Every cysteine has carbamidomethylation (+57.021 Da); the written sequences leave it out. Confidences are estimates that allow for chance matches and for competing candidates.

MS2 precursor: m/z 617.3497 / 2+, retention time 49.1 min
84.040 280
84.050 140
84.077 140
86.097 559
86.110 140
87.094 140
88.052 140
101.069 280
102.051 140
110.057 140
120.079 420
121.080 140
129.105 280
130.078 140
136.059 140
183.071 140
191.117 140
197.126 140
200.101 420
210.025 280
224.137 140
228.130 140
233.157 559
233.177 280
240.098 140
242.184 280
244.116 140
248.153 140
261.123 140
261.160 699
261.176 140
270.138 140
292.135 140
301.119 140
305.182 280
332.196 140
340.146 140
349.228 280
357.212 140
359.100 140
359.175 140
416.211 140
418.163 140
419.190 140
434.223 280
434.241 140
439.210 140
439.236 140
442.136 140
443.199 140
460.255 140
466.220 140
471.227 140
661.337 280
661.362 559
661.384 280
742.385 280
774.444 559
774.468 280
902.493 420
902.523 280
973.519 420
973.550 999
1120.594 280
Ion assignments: 305.182 -> y3 +GTK, 434.223 -> y4 +E, 774.444 -> y7 +ILN, 902.493 -> y8 +Q, 973.519 -> y9 +A, 1120.594 -> y10 +F, 261.160 -> b2 +LF, 332.196 -> b3 +A, 460.255 -> b4 +Q, 416.211 -> y4-H2O, 86.097 -> immonium L/I, 101.069 -> immonium Q, 120.079 -> immonium F
Match: LFAQILNEGTK
Conf.: near certain
Next best: none
Elemental formula: C56H92N14O17; Monoisotopic mass: 1232.6765 Da; Explained intensity: 30%; Bond coverage: 6 of 10; Source protein: Peptidase M16 (BB413_03350, A0A2A6XE06); Protein's organism: Helicobacter pylori; Observed mass: 1232.685 Da; Order taken from the database: I5-N7, G9-K11

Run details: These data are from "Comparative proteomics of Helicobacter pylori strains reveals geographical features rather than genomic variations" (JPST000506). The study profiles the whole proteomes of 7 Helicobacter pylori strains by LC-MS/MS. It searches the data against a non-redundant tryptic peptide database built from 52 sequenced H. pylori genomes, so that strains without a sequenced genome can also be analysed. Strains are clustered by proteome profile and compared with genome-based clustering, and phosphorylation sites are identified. The proteins had been digested by trypsin.